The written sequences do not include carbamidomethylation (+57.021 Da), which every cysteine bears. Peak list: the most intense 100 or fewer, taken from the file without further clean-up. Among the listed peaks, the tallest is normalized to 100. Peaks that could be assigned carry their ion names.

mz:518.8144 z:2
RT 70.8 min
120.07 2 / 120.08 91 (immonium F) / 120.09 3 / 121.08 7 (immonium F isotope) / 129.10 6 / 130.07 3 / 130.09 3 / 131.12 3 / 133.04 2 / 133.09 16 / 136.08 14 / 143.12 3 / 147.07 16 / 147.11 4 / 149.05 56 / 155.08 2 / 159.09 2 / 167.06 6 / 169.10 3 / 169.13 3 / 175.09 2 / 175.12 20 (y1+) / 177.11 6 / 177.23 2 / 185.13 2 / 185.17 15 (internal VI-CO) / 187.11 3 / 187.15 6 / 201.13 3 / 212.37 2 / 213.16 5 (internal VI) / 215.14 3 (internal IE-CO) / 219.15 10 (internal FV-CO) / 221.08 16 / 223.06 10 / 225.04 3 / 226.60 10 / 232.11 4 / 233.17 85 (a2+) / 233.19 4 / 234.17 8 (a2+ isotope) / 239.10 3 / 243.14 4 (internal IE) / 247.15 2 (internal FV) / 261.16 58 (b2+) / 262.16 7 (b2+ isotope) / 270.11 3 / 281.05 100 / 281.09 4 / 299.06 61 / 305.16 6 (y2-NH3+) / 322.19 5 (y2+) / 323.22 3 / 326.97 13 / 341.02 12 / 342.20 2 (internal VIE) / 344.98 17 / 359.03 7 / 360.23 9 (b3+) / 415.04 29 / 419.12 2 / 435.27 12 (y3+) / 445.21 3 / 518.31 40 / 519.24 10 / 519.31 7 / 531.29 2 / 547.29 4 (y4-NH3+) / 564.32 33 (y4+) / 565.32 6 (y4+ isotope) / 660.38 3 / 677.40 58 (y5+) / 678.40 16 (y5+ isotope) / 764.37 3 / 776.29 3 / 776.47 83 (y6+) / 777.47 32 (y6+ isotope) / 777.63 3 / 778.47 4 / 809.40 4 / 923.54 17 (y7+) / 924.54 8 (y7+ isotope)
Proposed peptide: LFVIEIFR
Chance of being right: 0.99
Competing matches: none
Formula: C52H81N11O11 | Share of listed intensity explained: 52% | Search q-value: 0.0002 | Residues the ladder does not order: none

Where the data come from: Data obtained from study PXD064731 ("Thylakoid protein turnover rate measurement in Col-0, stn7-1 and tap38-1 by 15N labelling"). Biological source: Arabidopsis thaliana. Recorded for this sample: strain: Col-0; genotype: wild type; treatment: 15N metabolic labelling. The peptides come from proteins digested with trypsin. Spectra were acquired by HCD fragmentation; the instrument was Orbitrap Exploris 240.